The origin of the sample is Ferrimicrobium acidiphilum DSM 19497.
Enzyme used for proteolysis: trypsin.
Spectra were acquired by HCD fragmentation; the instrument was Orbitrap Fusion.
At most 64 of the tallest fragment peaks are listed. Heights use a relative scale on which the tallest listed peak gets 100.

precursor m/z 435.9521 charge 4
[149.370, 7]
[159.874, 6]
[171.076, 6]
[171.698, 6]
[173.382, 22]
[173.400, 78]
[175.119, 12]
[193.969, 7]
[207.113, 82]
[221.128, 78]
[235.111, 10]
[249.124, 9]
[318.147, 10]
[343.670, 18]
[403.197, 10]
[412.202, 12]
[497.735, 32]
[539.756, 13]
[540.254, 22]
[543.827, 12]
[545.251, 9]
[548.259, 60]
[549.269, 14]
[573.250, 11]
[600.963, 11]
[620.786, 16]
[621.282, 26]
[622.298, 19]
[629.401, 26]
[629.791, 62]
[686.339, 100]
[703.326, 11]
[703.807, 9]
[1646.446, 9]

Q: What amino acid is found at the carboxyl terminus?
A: R = arginine.

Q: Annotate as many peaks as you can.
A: y1+ 175.119; y5+ 686.339; y5++ 343.670; y6++ 412.202; y8++ 497.735; y9++ 548.259; y10++ 629.791; y11++ 703.326; b2+ 235.111; y10-H2O++ 620.786; y10-NH3++ 621.282; b3-H2O+ 318.147; a2+ 207.113; FT-CO internal 221.128; FT internal 249.124

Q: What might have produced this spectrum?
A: SFTFYTGNHPHNYR
Estimated probability: 0.99

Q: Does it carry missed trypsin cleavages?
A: None.